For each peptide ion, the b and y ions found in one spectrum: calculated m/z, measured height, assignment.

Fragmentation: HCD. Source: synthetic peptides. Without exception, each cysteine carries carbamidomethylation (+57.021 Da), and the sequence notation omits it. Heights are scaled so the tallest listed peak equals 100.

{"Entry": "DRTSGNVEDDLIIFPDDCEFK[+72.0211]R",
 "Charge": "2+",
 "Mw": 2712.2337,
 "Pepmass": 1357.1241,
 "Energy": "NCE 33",
 "ms2": [[175.1190, 83, "y1"], [859.3904, 45, "b8"], [974.4174, 78, "b9"], [1089.4443, 100, "b10"], [1902.8716, 48, "b17"]]}

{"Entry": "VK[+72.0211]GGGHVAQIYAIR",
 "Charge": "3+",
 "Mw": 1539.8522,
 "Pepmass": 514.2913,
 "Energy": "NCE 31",
 "ms2": [[175.1190, 37, "y1"], [261.6554, 2, "y4++"], [288.2030, 7, "y2"], [300.1918, 34, "b2"], [304.6612, 57, "b6++"], [318.1974, 1, "y5++"], [354.1954, 25, "b7++"], [357.2133, 4, "b3"], [359.2401, 23, "y3"], [382.2267, 4, "y6++"], [389.7140, 14, "b8++"], [414.2347, 1, "b4"], [417.7452, 1, "y7++"], [453.7432, 17, "b9++"], [467.2794, 1, "y8++"], [471.2562, 7, "b5"], [522.3035, 48, "y4"], [535.8089, 9, "y9++"], [564.3196, 4, "y10++"], [592.8304, 8, "y11++"], [608.3151, 48, "b6"], [621.3411, 88, "y12++"], [627.3355, 1, "b12++"], [635.3875, 36, "y5"], [707.3835, 4, "b7"], [721.3992, 69, "y13++"], [763.4461, 44, "y6"], [778.4206, 5, "b8"], [834.4832, 100, "y7"], [906.4792, 5, "b9"], [933.5516, 38, "y8"], [1019.5632, 1, "b10"], [1070.6106, 2, "y9"], [1127.6320, 1, "y10"], [1184.6534, 1, "y11"], [1241.6749, 1, "y12"], [1253.6637, 1, "b12"]]}

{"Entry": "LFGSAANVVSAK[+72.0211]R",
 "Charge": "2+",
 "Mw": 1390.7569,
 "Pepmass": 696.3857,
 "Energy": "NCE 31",
 "ms2": [[175.1190, 50, "y1"], [261.1598, 72, "b2"], [318.1812, 19, "b3"], [405.2133, 13, "b4"], [446.2722, 20, "y3"], [476.2504, 10, "b5"], [533.3042, 56, "y4"], [609.3299, 5, "b12++"], [632.3726, 82, "y5"], [661.3304, 3, "b7"], [731.4410, 39, "y6"], [760.3988, 16, "b8"], [845.4839, 48, "y7"], [916.5211, 69, "y8"], [987.5582, 45, "y9"], [1074.5902, 30, "y10"], [1131.6117, 100, "y11"], [1278.6801, 5, "y12"]]}